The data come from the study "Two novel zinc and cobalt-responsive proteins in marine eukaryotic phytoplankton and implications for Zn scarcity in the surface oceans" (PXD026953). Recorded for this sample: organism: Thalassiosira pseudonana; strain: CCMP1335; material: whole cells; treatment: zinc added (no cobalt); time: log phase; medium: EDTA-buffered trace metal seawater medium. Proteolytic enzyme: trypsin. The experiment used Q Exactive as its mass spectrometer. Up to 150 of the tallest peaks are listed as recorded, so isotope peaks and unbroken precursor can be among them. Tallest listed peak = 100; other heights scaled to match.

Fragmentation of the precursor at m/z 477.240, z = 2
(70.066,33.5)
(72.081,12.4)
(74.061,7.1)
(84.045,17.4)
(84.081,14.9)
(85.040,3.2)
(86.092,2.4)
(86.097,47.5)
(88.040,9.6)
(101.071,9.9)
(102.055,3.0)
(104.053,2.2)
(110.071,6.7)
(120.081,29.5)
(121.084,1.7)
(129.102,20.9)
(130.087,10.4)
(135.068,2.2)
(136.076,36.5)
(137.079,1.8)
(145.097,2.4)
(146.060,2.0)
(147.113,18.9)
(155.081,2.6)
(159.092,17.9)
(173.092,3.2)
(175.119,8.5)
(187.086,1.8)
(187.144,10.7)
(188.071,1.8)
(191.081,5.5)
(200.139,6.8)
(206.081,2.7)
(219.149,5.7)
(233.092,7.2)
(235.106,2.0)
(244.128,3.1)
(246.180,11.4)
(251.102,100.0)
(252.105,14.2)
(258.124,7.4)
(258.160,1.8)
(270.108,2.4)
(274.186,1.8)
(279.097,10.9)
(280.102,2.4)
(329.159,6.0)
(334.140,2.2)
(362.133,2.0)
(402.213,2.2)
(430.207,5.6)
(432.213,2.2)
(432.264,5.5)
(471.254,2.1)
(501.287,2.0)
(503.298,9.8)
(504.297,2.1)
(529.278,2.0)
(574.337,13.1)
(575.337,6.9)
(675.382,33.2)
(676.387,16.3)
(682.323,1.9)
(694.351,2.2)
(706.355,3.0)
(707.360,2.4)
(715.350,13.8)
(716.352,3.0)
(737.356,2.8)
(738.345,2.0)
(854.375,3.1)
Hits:
* DYTAAWVK | 99%
Molecular formula: C45H64N10O13
Protein match: Ascorbate peroxidase (THAPSDRAFT_38724, B8CFA9)
Measured neutral mass: 952.465 Da
Order taken from the database: D1-Y2
Interpreted peaks: 147.113 (y1 +K) | 246.180 (y2 +V) | 432.264 (y3 +W) | 503.298 (y4 +A) | 574.337 (y5 +A) | 675.382 (y6 +T) | 279.097 (b2 +DY) | 129.102 (y1-H2O) | 130.087 (y1-NH3) | 362.133 (b3-H2O) | 88.040 (a1) | 251.102 (a2) | 145.097 (int. TA-CO) | 155.081 (int. TA-H2O) | 173.092 (int. TA) | 244.128 (int. TAA) | 258.124 (int. AW) | 329.159 (int. AAW) | 430.207 (int. TAAW) | 72.081 (immonium V) | 74.061 (immonium T) | 84.081 (immonium K-NH3) | 136.076 (immonium Y) | 159.092 (immonium W) | 137.079 (immonium Y isotope) | 252.105 (a2 isotope) | 280.102 (b2 isotope) | 504.297 (y4 isotope) | 575.337 (y5 isotope) | 676.387 (y6 isotope)